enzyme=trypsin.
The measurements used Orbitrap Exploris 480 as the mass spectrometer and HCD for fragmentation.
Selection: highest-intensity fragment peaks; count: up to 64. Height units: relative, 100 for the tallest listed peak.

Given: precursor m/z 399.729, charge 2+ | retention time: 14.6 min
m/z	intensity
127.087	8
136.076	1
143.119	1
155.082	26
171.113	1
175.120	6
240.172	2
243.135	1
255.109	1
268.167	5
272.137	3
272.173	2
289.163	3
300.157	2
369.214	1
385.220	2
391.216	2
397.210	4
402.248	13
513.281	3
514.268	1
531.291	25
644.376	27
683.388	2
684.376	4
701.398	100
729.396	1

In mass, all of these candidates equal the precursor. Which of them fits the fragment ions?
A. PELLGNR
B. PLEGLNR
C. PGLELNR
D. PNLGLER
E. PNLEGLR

Candidate C. A count of matched b and y ions gives 3 for A, 5 for B, 9 for C, 2 for D and 2 for E.

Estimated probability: 99%
Ion assignments: [(127.09, "a2"), (143.12, "internal GL-CO"), (155.08, "b2"), (171.11, "internal GL"), (175.12, "y1"), (240.17, "a3"), (243.14, "internal LE"), (268.17, "b3"), (272.14, "y2-NH3"), (289.16, "y2"), (300.16, "internal GLE"), (369.21, "a4"), (385.22, "y3-NH3"), (391.22, "prec-NH3++"), (397.21, "b4"), (402.25, "y3"), (513.28, "y4-H2O"), (514.27, "y4-NH3"), (531.29, "y4"), (644.38, "y5"), (683.39, "y6-H2O"), (684.38, "y6-NH3"), (701.40, "y6")]